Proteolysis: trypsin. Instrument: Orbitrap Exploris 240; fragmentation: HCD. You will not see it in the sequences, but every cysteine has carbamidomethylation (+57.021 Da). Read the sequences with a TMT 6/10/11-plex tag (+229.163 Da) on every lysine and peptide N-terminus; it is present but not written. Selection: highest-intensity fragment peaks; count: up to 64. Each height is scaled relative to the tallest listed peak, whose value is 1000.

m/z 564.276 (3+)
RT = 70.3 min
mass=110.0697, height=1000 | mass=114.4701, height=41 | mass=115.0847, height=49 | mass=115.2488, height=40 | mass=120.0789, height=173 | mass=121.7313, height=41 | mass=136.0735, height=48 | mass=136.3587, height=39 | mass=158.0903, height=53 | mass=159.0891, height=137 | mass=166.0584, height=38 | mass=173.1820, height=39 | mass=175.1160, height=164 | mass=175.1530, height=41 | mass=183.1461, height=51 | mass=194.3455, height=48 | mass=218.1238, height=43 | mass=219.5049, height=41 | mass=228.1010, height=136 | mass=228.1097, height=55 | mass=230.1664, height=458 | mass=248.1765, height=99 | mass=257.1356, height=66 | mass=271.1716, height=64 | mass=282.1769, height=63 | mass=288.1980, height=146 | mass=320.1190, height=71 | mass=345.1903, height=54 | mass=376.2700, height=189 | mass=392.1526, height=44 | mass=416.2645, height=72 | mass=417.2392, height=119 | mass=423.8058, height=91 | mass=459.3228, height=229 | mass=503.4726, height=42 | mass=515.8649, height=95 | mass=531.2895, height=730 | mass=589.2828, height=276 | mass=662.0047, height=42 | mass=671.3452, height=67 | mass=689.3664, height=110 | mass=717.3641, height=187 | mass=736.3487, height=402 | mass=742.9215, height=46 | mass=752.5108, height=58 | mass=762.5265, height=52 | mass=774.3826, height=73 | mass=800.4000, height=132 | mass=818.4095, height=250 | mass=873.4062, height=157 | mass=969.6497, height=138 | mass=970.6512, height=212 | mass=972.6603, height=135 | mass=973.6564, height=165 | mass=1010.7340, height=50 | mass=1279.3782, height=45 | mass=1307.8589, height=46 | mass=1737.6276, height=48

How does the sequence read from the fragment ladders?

The precursor is at m/z 564.276, its charge is 3+, and its neutral mass is 1689.806 Da.

y series read C-terminus first; origin at water plus a proton (19.018):
y1 175.1160: +156.0982 = R
y2 288.1980: +113.0820 = L/I
y3 417.2392: +129.0412 = E
y5 589.2828: +172.0436 = possibly D + G (order not shown)
y6 736.3487: +147.0659 = F
y7 873.4062: +137.0575 = H
Going from the last y ion to the whole peptide (MH+): 817.41 = a stretch of undetermined residues

b series from the N-terminal end, starting value H+ (1.007):
b(n) 416.2645: +415.2572 = possibly W, or S + V, after taking off the terminal +229.16 (order not shown)
b(n) 531.2895: +115.0250 = D
b(n) 717.3641: +186.0746 = W
b(n) 818.4095: +101.0454 = T

Together the steps give [415.2572 Da]DWTHF[172.0436 Da]ELR, with each open stretch written as its mass. L stands for leucine or isoleucine, which have the same mass.

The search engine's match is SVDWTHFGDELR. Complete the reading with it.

415.2572 Da is (tmt)-SV, whose residues add up to 415.263.
172.0436 Da is GD, whose residues add up to 172.048.
Its calculated mass is 1689.831 Da, and the precursor gives 1689.806.

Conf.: very high
Labelled peaks: y1 175.1160 | y2 288.1980 | y3 417.2392 | y5 589.2828 | y6 736.3487 | y7 873.4062 | b2 416.2645 | b3 531.2895 | b4 717.3641 | b5 818.4095 | y1-NH3 158.0903 | y2-NH3 271.1716 | b5-H2O 800.4000 | a4 689.3664 | internal FGD 320.1190 | imm H 110.0697 | imm F 120.0789 | imm W 159.0891 | cleaved tag 230.1664